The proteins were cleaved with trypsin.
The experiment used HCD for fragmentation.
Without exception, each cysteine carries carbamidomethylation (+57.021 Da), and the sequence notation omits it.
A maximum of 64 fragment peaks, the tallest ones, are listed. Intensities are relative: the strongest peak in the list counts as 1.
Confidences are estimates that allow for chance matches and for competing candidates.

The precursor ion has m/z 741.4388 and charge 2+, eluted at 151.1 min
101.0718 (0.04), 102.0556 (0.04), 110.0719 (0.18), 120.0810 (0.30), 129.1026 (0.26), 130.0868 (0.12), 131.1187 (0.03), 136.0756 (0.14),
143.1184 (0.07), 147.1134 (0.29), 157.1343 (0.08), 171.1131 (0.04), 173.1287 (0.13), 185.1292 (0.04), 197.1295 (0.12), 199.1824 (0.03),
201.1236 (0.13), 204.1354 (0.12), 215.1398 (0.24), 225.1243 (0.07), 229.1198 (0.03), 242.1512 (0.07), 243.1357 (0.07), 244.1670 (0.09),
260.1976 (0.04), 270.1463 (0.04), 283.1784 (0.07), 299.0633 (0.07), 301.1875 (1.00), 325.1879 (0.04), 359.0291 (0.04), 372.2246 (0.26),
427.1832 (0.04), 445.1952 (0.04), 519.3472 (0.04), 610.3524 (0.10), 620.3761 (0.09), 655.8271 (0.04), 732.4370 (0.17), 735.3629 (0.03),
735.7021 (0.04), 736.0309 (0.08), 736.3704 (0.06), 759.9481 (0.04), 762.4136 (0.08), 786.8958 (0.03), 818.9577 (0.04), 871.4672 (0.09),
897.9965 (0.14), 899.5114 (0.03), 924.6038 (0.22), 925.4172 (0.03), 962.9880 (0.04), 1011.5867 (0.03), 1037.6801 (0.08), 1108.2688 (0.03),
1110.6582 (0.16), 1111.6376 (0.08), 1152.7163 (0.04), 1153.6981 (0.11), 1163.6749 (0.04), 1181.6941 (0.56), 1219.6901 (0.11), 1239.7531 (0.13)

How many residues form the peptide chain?
Residues: 14.

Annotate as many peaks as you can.
147.1134	y1 +K
204.1354	y2 +G
301.1875	y3 +P
372.2246	y4 +A
924.6038	y9
1037.6801	y10 +I
519.3472	y10²⁺
1152.7163	y11 +D
1239.7531	y12 +S
620.3761	y12²⁺
243.1357	b2 +EL
445.1952	b4 +SD
1011.5867	b9
1110.6582	b10 +V
1181.6941	b11 +A
129.1026	y1-H2O
130.0868	y1-NH3
283.1784	y3-H2O
225.1243	b2-H2O
427.1832	b4-H2O
1163.6749	b11-H2O
102.0556	a1
215.1398	a2
1153.6981	a11
732.4370	prec-H2O²⁺
143.1184	int. VA-CO
157.1343	int. IA-CO
171.1131	int. VA
173.1287	int. LS-CO
185.1292	int. IA
201.1236	int. LS
229.1198	int. DI
325.1879	int. VAPG

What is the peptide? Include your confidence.
ELSDIALRIVAPGK, probability 99%

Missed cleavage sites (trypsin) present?
It contains 1, located after R8.

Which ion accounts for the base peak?
m/z 301.1875 is due to y3, that is, the last 3 residues (PGK), charge 1+.

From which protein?
Fructose-bisphosphate aldolase C (ALDOC, P09972), residues 15 to 28.

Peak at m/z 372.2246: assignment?
The peak at m/z 372.2246 is the ion y4, which here means the last 4 residues (APGK), charge 1+.